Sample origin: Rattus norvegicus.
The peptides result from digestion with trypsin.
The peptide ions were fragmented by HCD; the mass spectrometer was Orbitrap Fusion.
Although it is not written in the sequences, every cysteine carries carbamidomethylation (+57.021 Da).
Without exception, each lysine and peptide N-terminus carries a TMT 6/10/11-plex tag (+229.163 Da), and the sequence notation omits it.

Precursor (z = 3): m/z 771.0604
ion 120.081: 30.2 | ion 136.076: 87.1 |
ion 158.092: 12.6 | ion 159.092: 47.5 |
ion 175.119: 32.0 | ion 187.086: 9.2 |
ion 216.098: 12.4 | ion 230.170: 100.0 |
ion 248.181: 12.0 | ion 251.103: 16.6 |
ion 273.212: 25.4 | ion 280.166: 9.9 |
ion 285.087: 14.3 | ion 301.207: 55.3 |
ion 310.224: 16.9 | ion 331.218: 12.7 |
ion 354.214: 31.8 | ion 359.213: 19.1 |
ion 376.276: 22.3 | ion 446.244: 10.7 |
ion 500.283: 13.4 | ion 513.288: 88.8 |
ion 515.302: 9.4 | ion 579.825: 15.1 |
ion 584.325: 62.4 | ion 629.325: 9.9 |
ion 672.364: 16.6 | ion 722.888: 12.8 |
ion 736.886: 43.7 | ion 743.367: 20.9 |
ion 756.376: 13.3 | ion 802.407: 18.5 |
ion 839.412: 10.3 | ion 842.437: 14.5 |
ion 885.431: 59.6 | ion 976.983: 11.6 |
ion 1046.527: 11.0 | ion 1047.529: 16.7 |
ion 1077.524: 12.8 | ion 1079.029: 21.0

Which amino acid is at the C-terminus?
It is arginine (R).

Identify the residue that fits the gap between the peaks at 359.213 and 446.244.
Observed 87.031, residue mass 87.032, matched to serine (S).

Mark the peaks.
mz,ion
175.119,y1 +R
839.412,y7
976.983,y15^2+
359.213,b1 +E
446.244,b2 +S
515.302,b5^2+ +PKE
579.825,b6^2+ +E
672.364,b8^2+ +AN
736.886,b9^2+ +E
802.407,b10^2+ +M
158.092,y1-NH3
331.218,a1
230.170,whole tag

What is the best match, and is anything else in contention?
  ESPKEEANEMLTTMSR [0.99]

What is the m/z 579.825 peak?
That peak, m/z 579.825, is b6^2+: the first 6 residues (ESPKEE), charge 2+.

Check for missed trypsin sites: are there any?
1 found, after K4.

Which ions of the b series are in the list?
b1, b2, b5, b6, b8, b9 and b10.

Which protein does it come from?
Spectrin repeat containing nuclear envelope protein 1 (Syne1, A0ABK0LEP2), residues 766 to 781; it is shared, with other genes numbering 2.